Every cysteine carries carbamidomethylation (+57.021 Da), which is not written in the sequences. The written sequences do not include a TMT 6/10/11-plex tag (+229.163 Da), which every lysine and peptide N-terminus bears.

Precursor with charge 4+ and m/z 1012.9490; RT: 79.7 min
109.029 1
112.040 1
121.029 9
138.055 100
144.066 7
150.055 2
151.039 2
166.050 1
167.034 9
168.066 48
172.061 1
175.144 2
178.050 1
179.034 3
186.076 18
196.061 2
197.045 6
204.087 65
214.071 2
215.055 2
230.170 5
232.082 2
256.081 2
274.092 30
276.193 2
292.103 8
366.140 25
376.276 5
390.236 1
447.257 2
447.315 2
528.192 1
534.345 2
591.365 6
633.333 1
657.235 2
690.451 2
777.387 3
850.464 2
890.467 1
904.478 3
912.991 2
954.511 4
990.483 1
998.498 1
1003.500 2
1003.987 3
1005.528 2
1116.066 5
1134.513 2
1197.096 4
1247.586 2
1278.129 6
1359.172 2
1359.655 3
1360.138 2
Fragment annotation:
376.276: y1 +K
447.315: y2 +A
534.345: y3 +S
591.365: y4 +G
850.464: y6 +CV
138.055: ox HexNAc fragment
144.066: ox HexNAc fragment
168.066: ox HexNAc-2H2O
186.076: ox HexNAc-H2O
204.087: ox HexNAc
366.140: ox HexHexNAc
528.192: ox Hex2HexNAc
912.991: Y0^2+
1116.066: Y2^2+
1197.096: Y3^2+
1278.129: Y4^2+
230.170: tag ion
Putative IDs:
- NSSLCALCVGSAK carrying about 2223 Da of N-glycan of unsettled composition, taking the precursor as the M+1 isotope peak: probable

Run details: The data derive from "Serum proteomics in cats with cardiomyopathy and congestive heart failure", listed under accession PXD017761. Origin (species): Felis catus. The sample: material: serum. Digestion enzyme: trypsin. The mass spectrometer was Q Exactive.